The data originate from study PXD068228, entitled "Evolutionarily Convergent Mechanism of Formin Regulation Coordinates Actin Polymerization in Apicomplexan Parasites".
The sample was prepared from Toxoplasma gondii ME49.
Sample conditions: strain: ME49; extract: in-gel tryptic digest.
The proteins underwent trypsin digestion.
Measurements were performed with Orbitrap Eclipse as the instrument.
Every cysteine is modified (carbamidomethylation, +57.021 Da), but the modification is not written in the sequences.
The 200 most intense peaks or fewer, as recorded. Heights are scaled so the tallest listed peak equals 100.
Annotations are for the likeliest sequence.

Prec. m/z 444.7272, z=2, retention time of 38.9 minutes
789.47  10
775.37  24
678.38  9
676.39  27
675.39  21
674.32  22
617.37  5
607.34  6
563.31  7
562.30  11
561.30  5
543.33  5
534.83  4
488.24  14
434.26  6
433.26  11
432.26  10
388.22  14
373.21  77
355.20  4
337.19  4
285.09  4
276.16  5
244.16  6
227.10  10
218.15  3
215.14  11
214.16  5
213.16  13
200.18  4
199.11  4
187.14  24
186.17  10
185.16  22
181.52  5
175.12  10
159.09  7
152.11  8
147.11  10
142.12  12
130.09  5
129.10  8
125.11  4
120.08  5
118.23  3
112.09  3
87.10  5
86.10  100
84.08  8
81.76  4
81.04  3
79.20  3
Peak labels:
ion	m/z
imm K-NH3	84.08
imm L/I	86.10
imm L/I 13C	87.10
y1-H2O	129.10
y1-NH3	130.09
y1	147.11
imm W	159.09
a2	187.14
int PE-CO	199.11
b2	215.14
int PE	227.10
y2	276.16
y3-H2O	355.20
y3	373.21
y4	488.24
y5	674.32
y6	775.37
ID: LTWDPEK
Confidence: almost certain, 99%
Modifications: none
Molecular formula: C41H61N9O13
Monoisotopic mass: 887.4389 Da
Precursor error: +1.1 ppm
Backbone bonds with an ion: 6 of 6
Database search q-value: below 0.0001
From protein: Uncharacterized protein (TGME49_316250, A0A125YR48)
Order taken from the database: none